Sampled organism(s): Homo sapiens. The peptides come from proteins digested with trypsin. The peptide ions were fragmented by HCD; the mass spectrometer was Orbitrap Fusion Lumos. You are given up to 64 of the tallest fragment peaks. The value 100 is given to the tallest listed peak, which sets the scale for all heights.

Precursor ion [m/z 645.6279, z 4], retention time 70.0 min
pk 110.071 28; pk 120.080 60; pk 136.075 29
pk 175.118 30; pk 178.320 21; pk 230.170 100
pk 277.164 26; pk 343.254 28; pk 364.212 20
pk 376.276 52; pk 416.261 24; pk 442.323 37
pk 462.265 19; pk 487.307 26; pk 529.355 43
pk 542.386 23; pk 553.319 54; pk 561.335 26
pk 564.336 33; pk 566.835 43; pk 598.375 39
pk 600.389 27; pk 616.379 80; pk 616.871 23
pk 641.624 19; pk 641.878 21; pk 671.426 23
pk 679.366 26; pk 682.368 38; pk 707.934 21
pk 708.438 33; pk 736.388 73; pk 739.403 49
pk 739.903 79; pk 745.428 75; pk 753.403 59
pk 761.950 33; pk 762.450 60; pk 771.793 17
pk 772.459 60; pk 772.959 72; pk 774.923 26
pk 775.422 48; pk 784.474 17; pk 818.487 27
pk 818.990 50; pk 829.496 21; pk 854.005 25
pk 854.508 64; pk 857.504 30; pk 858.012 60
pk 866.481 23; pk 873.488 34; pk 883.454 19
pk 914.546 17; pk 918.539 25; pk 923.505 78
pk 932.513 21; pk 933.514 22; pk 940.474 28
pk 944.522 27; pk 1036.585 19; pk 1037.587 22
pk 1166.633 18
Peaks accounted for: 110.071 is imm(H), 175.118 is y1, 230.170 is cleaved tag, 277.164 is y4(2+), 343.254 is b1, 416.261 is y3, 442.323 is b2, 487.307 is internal K[+229.1629]E, 529.355 is b3, 542.386 is internal ALK[+229.1629], 553.319 is y4, 598.375 is b4-18, 600.389 is internal LK[+229.1629]E, 616.379 is b4, 671.426 is internal ALK[+229.1629]E, 682.368 is y5, 707.934 is b9(2+), 708.438 is b9(2+) 13C, 745.428 is b5, 753.403 is y6, 761.950 is y11(2+), 762.450 is y11(2+) 13C, 772.459 is b10(2+), 772.959 is b10(2+) 13C, 818.487 is y12(2+), 818.990 is y12(2+) 13C, 854.005 is y13(2+), 857.504 is b12(2+), 858.012 is b12(2+) 13C, 866.481 is y7, 873.488 is b6, 923.505 is y8, 944.522 is b7, 1036.585 is y9, 1037.587 is y9 13C
Putative peptide: [+229.1629]-LVSSEQALK[+229.1629]ELGLAEHQLR (very strong, 99%)
Precursor mass error: -0.9 ppm
Intensity explained: 61%
Cleavages seen: 17 of 18
From protein: Integrator complex subunit 11 (INTS11, Q5TA45)